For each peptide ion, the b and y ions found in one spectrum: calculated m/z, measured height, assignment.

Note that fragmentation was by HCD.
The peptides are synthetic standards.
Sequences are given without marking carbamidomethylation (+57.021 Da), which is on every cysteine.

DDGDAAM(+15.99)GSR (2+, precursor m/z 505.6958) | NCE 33
> (723.309, 999) = y7
> (175.119, 235) = y1
> (608.282, 233) = y6
> (319.172, 27) = y3
> (262.151, 23) = y2
> (362.158, 19) = y7 2+

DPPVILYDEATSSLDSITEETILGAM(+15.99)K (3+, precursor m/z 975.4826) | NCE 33
> (422.207, 999) = y4
> (1108.555, 900) = y10
> (409.208, 664) = b4
> (535.291, 610) = y5
> (635.376, 610) = b6
> (798.440, 576) = b7
> (522.292, 536) = b5
> (1113.546, 532) = b10
> (294.148, 352) = y2
> (1007.508, 340) = y9
> (1042.509, 337) = b9
> (213.087, 321) = b2
> (310.140, 307) = b3
> (878.465, 293) = y8
> (749.423, 258) = y7
> (1214.594, 232) = b11
> (1423.698, 222) = y13
> (365.185, 219) = y3
> (648.375, 219) = y6
> (147.113, 185) = y1
> (913.467, 161) = b8
> (1308.672, 138) = y12
> (1221.640, 115) = y11
> (1616.769, 76) = b15
> (1301.626, 53) = b12
> (1145.536, 38) = y21 2+

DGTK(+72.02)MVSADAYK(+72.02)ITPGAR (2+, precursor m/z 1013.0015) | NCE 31
> (400.230, 999) = y4
> (1321.675, 992) = y12
> (501.278, 956) = y5
> (1234.643, 435) = y11
> (1420.743, 415) = y13
> (1163.605, 380) = y10
> (1048.579, 376) = y9
> (474.219, 296) = b4
> (175.119, 275) = y1
> (614.362, 274) = y6
> (977.541, 218) = y8
> (814.478, 206) = y7
> (605.260, 199) = b5
> (1551.784, 160) = y14
> (704.328, 145) = b6
> (1048.462, 116) = b10
> (606.266, 84) = b11 2+
> (791.360, 74) = b7
> (303.178, 67) = y3
> (862.398, 56) = b8
> (274.103, 56) = b3
> (977.424, 34) = b9
> (246.156, 30) = y2
> (1524.725, 20) = b13
> (706.324, 18) = b12 2+
> (813.390, 16) = b14 2+
> (582.306, 16) = y10 2+
> (1211.525, 11) = b11
> (173.056, 10) = b2
> (1411.641, 5) = b12

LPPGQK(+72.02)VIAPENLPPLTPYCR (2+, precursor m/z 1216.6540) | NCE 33
> (792.461, 999) = b7
> (976.583, 483) = b9
> (693.393, 329) = b6
> (905.545, 322) = b8
> (211.144, 312) = b2
> (175.119, 243) = y1
> (1316.721, 139) = b12
> (493.277, 123) = b5
> (365.218, 86) = b4

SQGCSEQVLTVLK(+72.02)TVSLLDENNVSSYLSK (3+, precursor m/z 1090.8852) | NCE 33
> (1311.715, 999) = y23 2+
> (147.113, 743) = y1
> (1091.086, 504) = y19 2+
> (234.145, 446) = y2
> (273.119, 443) = b3
> (1255.580, 435) = y11
> (1481.748, 367) = y13
> (216.098, 364) = b2
> (347.229, 338) = y3
> (1140.553, 323) = y10
> (684.356, 297) = y6
> (1568.780, 284) = y14
> (510.292, 277) = y4
> (1667.849, 270) = y15
> (897.468, 226) = y8
> (1011.511, 200) = y9
> (851.938, 152) = b15 2+
> (597.324, 148) = y5
> (506.259, 144) = y9 2+

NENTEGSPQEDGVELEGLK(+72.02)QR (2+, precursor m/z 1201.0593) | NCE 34
> (1669.839, 999) = y14
> (673.399, 883) = y5
> (1044.568, 494) = y8
> (175.119, 452) = y1
> (244.093, 375) = b2
> (1315.685, 375) = y11
> (802.442, 344) = y6
> (915.526, 335) = y7
> (503.294, 323) = y3
> (1813.893, 259) = y16
> (1444.728, 236) = y12
> (303.178, 198) = y2
> (1143.637, 175) = y9
> (835.423, 160) = y14 2+
> (459.183, 151) = b4
> (1756.871, 137) = y15
> (358.136, 122) = b3

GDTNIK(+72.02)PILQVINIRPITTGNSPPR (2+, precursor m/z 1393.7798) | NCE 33
> (1308.738, 999) = y12
> (1307.756, 913) = y23 2+
> (1039.553, 273) = y10
> (369.224, 214) = y3
> (501.230, 125) = b5
> (701.346, 108) = b6
> (1043.610, 98) = y19 2+
> (388.146, 96) = b4
> (1143.668, 92) = y20 2+
> (1257.232, 64) = y22 2+
> (1748.006, 64) = b15
> (456.257, 52) = y4
> (175.119, 47) = y1
> (882.000, 43) = y16 2+

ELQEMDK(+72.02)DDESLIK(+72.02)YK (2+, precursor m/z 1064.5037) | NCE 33
> (510.292, 999) = y3
> (310.176, 414) = y2
> (623.376, 323) = y4
> (1182.589, 309) = y9
> (1497.732, 227) = y11
> (823.492, 211) = y6
> (1067.562, 205) = y8
> (371.193, 200) = b3
> (1382.705, 156) = y10
> (147.113, 133) = y1
> (1628.772, 127) = y12
> (952.535, 120) = y7
> (500.235, 110) = b4
> (736.460, 103) = y5
> (243.134, 70) = b2
> (1757.815, 68) = y13
> (746.303, 28) = b6

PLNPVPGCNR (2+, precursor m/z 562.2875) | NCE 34
> (799.388, 999) = y7
> (603.267, 800) = y5
> (913.431, 445) = y8
> (325.187, 391) = b3
> (211.144, 362) = b2
> (1026.515, 93) = y9
> (422.240, 81) = b4
> (302.137, 67) = y5 2+
> (175.119, 65) = y1
> (702.335, 64) = y6
> (521.308, 27) = b5
> (506.214, 26) = y4
> (457.219, 16) = y8 2+
> (400.198, 15) = y7 2+
> (289.162, 10) = y2
> (351.671, 7) = y6 2+
> (449.193, 5) = y3

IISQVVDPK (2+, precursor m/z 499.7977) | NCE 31
> (244.166, 999) = y2
> (772.420, 812) = y7
> (227.175, 270) = b2
> (147.113, 195) = y1
> (359.193, 168) = y3
> (458.261, 131) = y4
> (557.329, 92) = y5
> (885.504, 66) = y8
> (442.266, 51) = b4
> (343.198, 39) = y6 2+
> (685.388, 34) = y6
> (541.334, 32) = b5
> (314.207, 29) = b3
> (755.430, 24) = b7
> (386.714, 7) = y7 2+
> (279.168, 6) = y5 2+

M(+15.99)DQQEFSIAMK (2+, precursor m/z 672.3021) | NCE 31
> (147.113, 999) = y1
> (349.190, 881) = y3
> (263.070, 682) = b2
> (278.153, 552) = y2
> (696.375, 501) = y6
> (391.128, 447) = b3
> (825.417, 436) = y7
> (953.476, 340) = y8
> (477.242, 338) = y8 2+
> (549.307, 301) = y5
> (1081.535, 263) = y9
> (519.187, 196) = b4
> (1196.562, 53) = y10
> (648.229, 29) = b5
> (1066.451, 24) = b9
> (995.414, 22) = b8